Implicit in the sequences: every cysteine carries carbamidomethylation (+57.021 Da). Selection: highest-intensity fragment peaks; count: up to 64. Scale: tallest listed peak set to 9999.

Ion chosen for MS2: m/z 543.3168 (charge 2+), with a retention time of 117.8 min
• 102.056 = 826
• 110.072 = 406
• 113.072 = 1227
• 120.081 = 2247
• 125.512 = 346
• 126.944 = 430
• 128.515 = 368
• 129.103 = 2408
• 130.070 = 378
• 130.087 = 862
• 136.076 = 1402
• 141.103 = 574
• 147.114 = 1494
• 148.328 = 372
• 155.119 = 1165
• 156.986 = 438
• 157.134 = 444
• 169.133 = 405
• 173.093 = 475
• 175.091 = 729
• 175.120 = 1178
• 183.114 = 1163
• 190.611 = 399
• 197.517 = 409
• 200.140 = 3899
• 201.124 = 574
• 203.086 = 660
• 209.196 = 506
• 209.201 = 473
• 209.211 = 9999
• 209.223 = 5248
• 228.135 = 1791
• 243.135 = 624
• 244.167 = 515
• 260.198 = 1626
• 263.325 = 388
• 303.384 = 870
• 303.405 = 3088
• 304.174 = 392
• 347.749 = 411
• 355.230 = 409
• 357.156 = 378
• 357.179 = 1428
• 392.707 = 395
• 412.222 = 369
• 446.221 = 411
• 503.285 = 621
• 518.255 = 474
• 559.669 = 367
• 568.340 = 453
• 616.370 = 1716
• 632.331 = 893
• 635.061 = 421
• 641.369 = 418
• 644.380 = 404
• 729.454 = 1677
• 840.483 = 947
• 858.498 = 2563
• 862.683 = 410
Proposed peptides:
1) NLELLQDLK (99%)
Mods: none
Monoisotopic mass: 1084.6128 Da
Share of listed intensity explained: 33%
Bonds covered: 6 of 8
Protein match: Enoyl-CoA delta isomerase 1, mitochondrial (Dmel\CG4598, Q9VL68)
Position in protein: 50-58
Neutral mass: 1084.619 Da
Cleavage: one end was not made by the enzyme
Stretches of unproven order: N1-L2, Q6-D7
Marked peaks:
mz,ion
102.056,imm(E)
129.103,y1-H2O
130.087,y1-NH3
147.114,y1
200.140,a2
228.135,b2
260.198,y2
357.179,b3
503.285,y4
616.370,y5
729.454,y6
840.483,y7-H2O
858.498,y7

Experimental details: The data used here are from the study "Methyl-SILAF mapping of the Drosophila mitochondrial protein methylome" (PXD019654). Species: Drosophila melanogaster. The digest was prepared with trypsin. Precursor fragmentation: HCD.